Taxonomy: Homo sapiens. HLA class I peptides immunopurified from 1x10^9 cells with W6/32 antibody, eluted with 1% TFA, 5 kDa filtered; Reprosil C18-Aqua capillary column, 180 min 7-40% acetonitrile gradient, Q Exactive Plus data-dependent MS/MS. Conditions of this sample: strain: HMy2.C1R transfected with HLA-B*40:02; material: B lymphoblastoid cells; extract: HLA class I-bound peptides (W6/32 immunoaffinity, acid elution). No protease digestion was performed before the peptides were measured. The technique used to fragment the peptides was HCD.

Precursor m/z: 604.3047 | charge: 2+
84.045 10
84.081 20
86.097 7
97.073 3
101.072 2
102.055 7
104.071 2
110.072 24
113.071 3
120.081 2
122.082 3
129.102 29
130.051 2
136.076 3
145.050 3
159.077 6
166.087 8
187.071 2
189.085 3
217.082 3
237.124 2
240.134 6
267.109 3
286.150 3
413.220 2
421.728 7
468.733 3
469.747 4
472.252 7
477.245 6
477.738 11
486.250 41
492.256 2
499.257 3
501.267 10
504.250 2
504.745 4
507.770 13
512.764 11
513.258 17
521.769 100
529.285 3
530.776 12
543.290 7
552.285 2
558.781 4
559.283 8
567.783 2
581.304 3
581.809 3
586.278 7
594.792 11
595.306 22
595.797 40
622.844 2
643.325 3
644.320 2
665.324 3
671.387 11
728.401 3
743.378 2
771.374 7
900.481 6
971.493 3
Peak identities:
166.087 → y_1+
237.124 → y_2+
665.324 → y_6+
286.150 → b_2+
543.290 → b_4+
671.387 → b_5+
728.401 → b_6+
421.728 → b_7++
971.493 → b_8+
486.250 → b_8++
521.769 → b_9++
413.220 → b_7-NH3++
477.245 → b_8-H2O++
477.738 → b_8-NH3++
512.764 → b_9-H2O++
513.258 → b_9-NH3++
595.306 → precursor-H2O++
595.797 → precursor-NH3++
84.045 → imm(E-H2O)
84.081 → imm(K-NH3)
102.055 → imm(E)
120.081 → imm(F)
Rank 1: REKEKGNEAF - near certain, 99%
Precursor mass error: -3.7 ppm
Share of listed intensity explained: 60%
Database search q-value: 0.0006
Protein: Sperm-associated antigen 1 (SPAG1, Q07617)
Residues: 211-220
Taxon: Homo sapiens
Precursor neutral mass: 1206.595 Da
Residues the ladder does not order: R1-E2, K3-E4